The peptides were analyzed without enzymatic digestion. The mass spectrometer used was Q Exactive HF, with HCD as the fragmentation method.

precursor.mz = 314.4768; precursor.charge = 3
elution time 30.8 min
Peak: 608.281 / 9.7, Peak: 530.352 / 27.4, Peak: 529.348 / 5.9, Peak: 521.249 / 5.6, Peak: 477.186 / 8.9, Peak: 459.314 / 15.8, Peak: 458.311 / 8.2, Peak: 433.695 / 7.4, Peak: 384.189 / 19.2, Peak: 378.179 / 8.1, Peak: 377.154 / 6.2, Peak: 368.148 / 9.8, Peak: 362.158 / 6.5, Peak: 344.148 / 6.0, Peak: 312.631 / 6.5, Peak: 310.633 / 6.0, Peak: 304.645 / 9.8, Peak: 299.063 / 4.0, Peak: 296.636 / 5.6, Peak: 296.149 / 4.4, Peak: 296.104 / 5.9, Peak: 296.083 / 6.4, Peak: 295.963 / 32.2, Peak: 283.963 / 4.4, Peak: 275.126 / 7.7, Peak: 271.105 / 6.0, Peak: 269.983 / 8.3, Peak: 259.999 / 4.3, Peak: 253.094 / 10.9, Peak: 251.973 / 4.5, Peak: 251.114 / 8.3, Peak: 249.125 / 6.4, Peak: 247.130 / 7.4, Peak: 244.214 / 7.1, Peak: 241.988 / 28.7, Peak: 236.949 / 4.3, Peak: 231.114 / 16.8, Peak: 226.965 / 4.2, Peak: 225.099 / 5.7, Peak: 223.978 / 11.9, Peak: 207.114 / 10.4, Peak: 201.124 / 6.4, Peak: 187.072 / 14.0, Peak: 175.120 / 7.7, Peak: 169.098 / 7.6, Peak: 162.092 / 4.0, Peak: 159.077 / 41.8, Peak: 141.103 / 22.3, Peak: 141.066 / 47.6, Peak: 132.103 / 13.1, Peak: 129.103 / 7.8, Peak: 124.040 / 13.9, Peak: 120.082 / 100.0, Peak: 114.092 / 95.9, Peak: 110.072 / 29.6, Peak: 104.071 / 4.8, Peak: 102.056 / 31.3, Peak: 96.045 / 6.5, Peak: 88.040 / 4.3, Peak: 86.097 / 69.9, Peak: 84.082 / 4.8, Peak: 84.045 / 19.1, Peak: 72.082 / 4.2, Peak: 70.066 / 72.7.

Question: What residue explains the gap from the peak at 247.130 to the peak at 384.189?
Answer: The spacing of 137.059 matches histidine (H), whose residue mass is 137.059.

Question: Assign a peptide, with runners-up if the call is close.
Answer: GEFSHHDL
Certainty: 99%
Alternatives: none close

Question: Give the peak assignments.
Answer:
120.082,imm(F)
114.092,y1-18
86.097,imm(L/I)
159.077,a2
102.056,imm(E)
110.072,imm(H)
384.189,y3
84.045,imm(E-18)
187.072,b2
132.103,y1
304.645,y5^2
608.281,y5
477.186,internal-SHHD
378.179,y6^2
433.695,y7-18^2
247.130,y2
362.158,internal-SHH
344.148,internal-SHH-18
521.249,y4
88.040,imm(D)